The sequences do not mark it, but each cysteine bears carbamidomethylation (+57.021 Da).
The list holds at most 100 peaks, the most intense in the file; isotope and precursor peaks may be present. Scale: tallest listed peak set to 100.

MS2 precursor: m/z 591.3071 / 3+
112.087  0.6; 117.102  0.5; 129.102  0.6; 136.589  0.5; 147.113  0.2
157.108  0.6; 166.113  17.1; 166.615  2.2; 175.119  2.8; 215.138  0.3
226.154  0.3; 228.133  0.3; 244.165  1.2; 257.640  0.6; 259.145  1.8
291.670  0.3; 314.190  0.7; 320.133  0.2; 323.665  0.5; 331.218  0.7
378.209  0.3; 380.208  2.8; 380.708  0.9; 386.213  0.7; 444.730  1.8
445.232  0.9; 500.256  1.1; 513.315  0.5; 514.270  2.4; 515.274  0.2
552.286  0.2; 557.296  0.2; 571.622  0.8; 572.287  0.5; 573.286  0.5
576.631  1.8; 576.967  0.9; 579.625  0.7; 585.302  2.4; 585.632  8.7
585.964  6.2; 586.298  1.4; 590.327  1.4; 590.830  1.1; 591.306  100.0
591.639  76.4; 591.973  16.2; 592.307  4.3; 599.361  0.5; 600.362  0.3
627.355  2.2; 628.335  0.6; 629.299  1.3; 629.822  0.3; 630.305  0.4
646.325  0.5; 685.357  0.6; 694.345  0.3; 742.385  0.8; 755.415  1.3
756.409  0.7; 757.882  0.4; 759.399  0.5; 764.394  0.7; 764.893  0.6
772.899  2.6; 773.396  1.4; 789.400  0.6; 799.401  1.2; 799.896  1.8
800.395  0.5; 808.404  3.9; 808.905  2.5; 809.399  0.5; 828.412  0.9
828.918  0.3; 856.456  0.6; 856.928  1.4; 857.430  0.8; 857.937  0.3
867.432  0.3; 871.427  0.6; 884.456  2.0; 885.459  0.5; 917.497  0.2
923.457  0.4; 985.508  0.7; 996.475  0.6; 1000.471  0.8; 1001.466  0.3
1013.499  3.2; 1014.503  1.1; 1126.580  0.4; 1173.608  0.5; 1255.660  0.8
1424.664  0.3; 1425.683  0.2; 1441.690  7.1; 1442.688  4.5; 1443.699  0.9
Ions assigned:
y1 175.119
y2 331.218
y2++ 166.113
y4++ 259.145
y5 646.325
y5++ 323.665
y6++ 380.208
y7++ 444.730
y10++ 629.822
y12++ 757.882
y13++ 808.404
b3 386.213
b4 514.270
b4++ 257.640
b5 627.355
b6 755.415
b6++ 378.209
b7 884.456
b8 1013.499
b9 1126.580
b12 1441.690
b13++ 799.401
y1-H2O 157.108
y2-NH3 314.190
y4-NH3 500.256
y5-NH3 629.299
y6-NH3 742.385
y7-NH3 871.427
y8-NH3 1000.471
y13-NH3++ 799.896
b7-NH3 867.432
b8-NH3 996.475
b12-NH3 1424.664
a5 599.361
a7 856.456
a8 985.508
p-H2O+++ 585.302
p-NH3+++ 585.632
p+++ 591.306
immonium R-NH3 112.087
y2++ M+1 166.615
y6++ M+1 380.708
y7++ M+1 445.232
b4 M+1 515.274
p-NH3+++ M+1 585.964
p-NH3+++ M+2 586.298
p+++ M+1 591.639
p+++ M+2 591.973
p+++ M+3 592.307
a5 M+1 600.362
y5-NH3 M+1 630.305
y13-NH3++ M+1 800.395
y13++ M+1 808.905
b7 M+1 885.459
y8-NH3 M+1 1001.466
b8 M+1 1014.503
b12 M+1 1442.688
b12 M+2 1443.699
Proposed peptide: RTQQIQEELEADRR, probability 99%
Modified residues: none | Error: +1.2 ppm | Share of listed intensity explained: 91% | Backbone bonds with an ion: 12 of 13 | From protein: Trichoplein keratin filament-binding protein (TCHP, Q9BT92) | Protein positions: 285-298 | Precursor neutral mass: 1770.899 Da | Stretches of unproven order: A11-D12

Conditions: This sample is of Homo sapiens origin. Enzymatic digestion was performed using trypsin. The experiment used HCD for fragmentation.